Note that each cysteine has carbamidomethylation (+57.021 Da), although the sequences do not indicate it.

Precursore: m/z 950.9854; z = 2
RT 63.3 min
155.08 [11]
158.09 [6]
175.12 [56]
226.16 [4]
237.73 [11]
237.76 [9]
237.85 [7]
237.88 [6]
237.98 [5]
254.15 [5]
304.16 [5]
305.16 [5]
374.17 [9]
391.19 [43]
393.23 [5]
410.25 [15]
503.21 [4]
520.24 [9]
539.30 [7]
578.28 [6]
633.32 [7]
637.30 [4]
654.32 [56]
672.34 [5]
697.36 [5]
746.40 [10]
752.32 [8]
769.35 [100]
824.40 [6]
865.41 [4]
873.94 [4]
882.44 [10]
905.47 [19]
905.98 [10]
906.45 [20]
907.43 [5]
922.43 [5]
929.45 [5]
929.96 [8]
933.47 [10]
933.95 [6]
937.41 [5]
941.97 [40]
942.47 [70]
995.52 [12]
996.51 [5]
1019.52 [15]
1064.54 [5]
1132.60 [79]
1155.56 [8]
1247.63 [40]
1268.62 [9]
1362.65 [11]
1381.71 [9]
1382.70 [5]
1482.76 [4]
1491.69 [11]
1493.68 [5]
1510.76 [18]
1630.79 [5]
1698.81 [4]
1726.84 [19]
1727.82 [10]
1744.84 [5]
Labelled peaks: 155.08 b2+, 158.09 y1-NH3+, 175.12 y1+, 226.16 a3+, 254.15 b3+, 304.16 y2+, 374.17 y3-NH3+, 391.19 y3+, 393.23 b4-NH3+, 410.25 b4+, 503.21 y4-NH3+, 520.24 y4+, 539.30 b5+, 578.28 b10++, 633.32 y5+, 637.30 b6-NH3+, 654.32 b6+, 746.40 y6+, 752.32 b7-NH3+, 769.35 b7+, 824.40 y13++, 865.41 b8-NH3+, 873.94 y14++, 882.44 b8+, 941.97 parent-H2O++, 942.47 parent-NH3++, 995.52 b9+, 1019.52 y8+, 1132.60 y9+, 1155.56 b10+, 1247.63 y10+, 1268.62 b11+, 1362.65 y11+, 1381.71 b12+, 1482.76 a13+, 1491.69 y12+, 1510.76 b13+, 1630.79 y13-NH3+, 1726.84 b15+
Likeliest peptide: GPVREDDILCLLESER
Est. probability: 90%
Modified residues: only the fixed ones
Formula: C79H133N23O29S
Calculated monoisotopic mass: 1899.9360 Da
Intensity explained: 80%
Bonds covered: 14 of 15
Precursor neutral mass: 1899.956 Da
Stretches of unproven order: G1-P2

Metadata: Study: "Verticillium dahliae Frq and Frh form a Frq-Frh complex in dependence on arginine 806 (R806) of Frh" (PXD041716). The analysed material came from Verticillium dahliae JR2. Experimental condition: strain: JR2; material: mycelium; medium: simulated xylem medium (liquid); time: 2 days. Peptides were produced with trypsin as the protease. The mass spectrometer used was Q Exactive HF, with HCD as the fragmentation method.